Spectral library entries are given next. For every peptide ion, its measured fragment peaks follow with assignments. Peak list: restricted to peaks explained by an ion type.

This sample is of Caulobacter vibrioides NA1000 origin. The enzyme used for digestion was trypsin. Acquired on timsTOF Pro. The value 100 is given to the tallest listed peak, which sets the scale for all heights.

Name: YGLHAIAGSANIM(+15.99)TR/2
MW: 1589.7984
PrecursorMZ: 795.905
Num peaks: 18
443.237 1 a4
471.234 1 b4
514.273 2 a5
542.270 5 b5
627.357 2 a6
629.322 3 y12++
655.351 5 b6
721.358 2 y6
726.392 6 b7
763.904 6 parent-CH4SO++
801.417 1 y8-CH4SO
808.391 3 y7
865.423 5 y8
936.454 6 y9
1049.541 2 y10
1120.572 2 y11
1257.634 5 y12
1590.802 100 parent
Estimated confidence: confident

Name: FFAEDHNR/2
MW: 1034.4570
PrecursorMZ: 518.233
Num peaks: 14
267.146 5 a2
289.163 5 y2
295.140 10 b2
335.647 7 y5++
366.184 2 b3
426.223 17 y3
444.707 5 y7++
541.241 13 y4
653.263 4 y5-NH3
670.290 21 y5
723.307 19 y6-H2O
741.326 100 y6
871.359 4 y7-NH3
888.400 8 y7
Estimated confidence: confident

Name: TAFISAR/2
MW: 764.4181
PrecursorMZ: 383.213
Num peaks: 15
246.157 2 y2
272.160 2 internal ISA
315.183 3 y3-H2O
316.158 13 y3-NH3
330.181 1 internal FIS-H2O
333.192 33 y3
348.191 3 internal FIS
428.258 5 y4-H2O
429.249 3 y4-NH3
446.269 62 y4
575.326 2 y5-H2O
576.305 3 y5-NH3
593.340 100 y5
647.343 2 y6-NH3
664.378 17 y6
Estimated confidence: confident

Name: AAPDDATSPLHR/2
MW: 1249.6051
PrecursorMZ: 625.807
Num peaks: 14
355.159 1 b4
391.222 2 y7++
399.150 3 internal APDD
522.311 9 y4
590.299 4 y11++
609.345 7 y5
616.797 5 parent-H2O++
642.271 3 b7
710.392 14 y6
781.437 2 y7
896.459 8 y8
1011.488 10 y9
1091.511 5 y10-NH3
1108.537 100 y10
Estimated confidence: confident

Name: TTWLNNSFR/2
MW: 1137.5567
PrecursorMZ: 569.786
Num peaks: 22
260.141 5 internal TW-CO
270.124 1 internal TW-H2O
272.177 8 internal WL-CO
288.134 4 internal TW
300.171 2 internal WL
322.188 3 y2
371.171 18 b3-H2O
389.181 7 b3
401.218 1 internal TWL
409.218 7 y3
484.250 1 b4-H2O
523.261 17 y4
616.308 1 b5
620.276 7 y5-NH3
637.303 100 y5
732.381 1 y6-H2O
733.360 4 y6-NH3
750.386 87 y6
919.440 22 y7-NH3
936.466 92 y7
1037.514 9 y8
1138.561 6 parent
Estimated confidence: confident